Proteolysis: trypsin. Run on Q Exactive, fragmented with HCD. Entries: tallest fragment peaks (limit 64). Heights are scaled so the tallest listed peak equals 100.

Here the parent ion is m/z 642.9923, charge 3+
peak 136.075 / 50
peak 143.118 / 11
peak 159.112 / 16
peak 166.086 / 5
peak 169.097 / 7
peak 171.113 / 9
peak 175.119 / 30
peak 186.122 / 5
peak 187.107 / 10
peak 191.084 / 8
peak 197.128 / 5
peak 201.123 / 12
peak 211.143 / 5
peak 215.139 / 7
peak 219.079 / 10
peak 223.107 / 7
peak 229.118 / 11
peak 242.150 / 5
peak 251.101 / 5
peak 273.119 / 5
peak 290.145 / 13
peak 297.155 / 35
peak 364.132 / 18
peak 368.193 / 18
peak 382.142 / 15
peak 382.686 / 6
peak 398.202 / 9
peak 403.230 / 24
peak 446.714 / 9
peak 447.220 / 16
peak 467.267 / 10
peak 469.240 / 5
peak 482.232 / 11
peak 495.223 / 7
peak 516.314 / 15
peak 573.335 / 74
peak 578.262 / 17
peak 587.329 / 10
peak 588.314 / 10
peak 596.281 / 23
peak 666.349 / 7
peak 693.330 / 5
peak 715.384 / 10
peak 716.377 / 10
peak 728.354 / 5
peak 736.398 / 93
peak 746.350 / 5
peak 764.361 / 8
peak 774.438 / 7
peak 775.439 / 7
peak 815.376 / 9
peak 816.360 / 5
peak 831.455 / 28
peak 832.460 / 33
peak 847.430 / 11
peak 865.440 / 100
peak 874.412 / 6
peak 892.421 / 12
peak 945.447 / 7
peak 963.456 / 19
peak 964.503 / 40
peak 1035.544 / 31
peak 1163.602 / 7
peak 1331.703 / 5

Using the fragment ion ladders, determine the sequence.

The precursor m/z of 642.9923 at charge 3+ translates to a neutral mass of 1925.955 Da.

Series: y; read from: C-terminus; start: water plus a proton (19.018):
y1 175.119: +156.101 = R
y2 290.145: +115.026 = D
y3 403.230: +113.085 = L/I
y4 516.314: +113.084 = L/I
y5 573.335: +57.021 = G
y6 736.398: +163.063 = Y
y7 865.440: +129.042 = E
y8 964.503: +99.063 = V
y9 1035.544: +71.041 = A
y10 1163.602: +128.058 = Q
y12 1331.703: +168.101 = a gap (could be A + P, in either order)
Spacing between the final y ion and MH+: 595.26 = unidentified residues

b-ion ladder, read starting at the N-terminus, from a single proton (1.007):
b2 219.079: +218.072 = a gap (could be A + M(+15.99), or M + S, in either order)
b3 382.142: +163.063 = Y
b4 495.223: +113.081 = L/I
b6 693.330: +198.107 = a gap (could be P + T, in either order)
b7 764.361: +71.031 = A
b8 892.421: +128.060 = Q
b9 963.456: +71.035 = A

Joining the ladders at b 495.223 and y 1331.703: 101.04 = T
Joining the ladders at b 693.330 and y 1331.703: 97.06 = P

What the steps support is [218.072]YLTPAQAVEYGLLDR; they leave the rest open. L stands for leucine or isoleucine, which have the same mass.

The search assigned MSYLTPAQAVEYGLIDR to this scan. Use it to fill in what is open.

Gap 218.072 -> MS (218.073)
Calculated mass 1925.956 Da; observed 1925.955 Da.

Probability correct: 99%
Assignments: [(175.119, "y1"), (290.145, "y2"), (403.230, "y3"), (516.314, "y4"), (573.335, "y5"), (736.398, "y6"), (865.440, "y7"), (964.503, "y8"), (1035.544, "y9"), (1163.602, "y10"), (1331.703, "y12"), (666.349, "y12++"), (219.079, "b2"), (382.142, "b3"), (495.223, "b4"), (693.330, "b6"), (764.361, "b7"), (892.421, "b8"), (963.456, "b9"), (273.119, "y2-NH3"), (847.430, "y7-H2O"), (364.132, "b3-H2O"), (578.262, "b5-H2O"), (746.350, "b7-H2O"), (874.412, "b8-H2O"), (945.447, "b9-H2O"), (191.084, "a2"), (143.118, "internal AV-CO"), (169.097, "internal PA"), (171.113, "internal AV"), (197.128, "internal LT-H2O"), (201.123, "internal VE-CO"), (215.139, "internal LT"), (223.107, "internal SY-CO"), (229.118, "internal VE"), (251.101, "internal SY"), (297.155, "internal PAQ"), (368.193, "internal PAQA"), (398.202, "internal TPAQ"), (136.075, "imm Y")]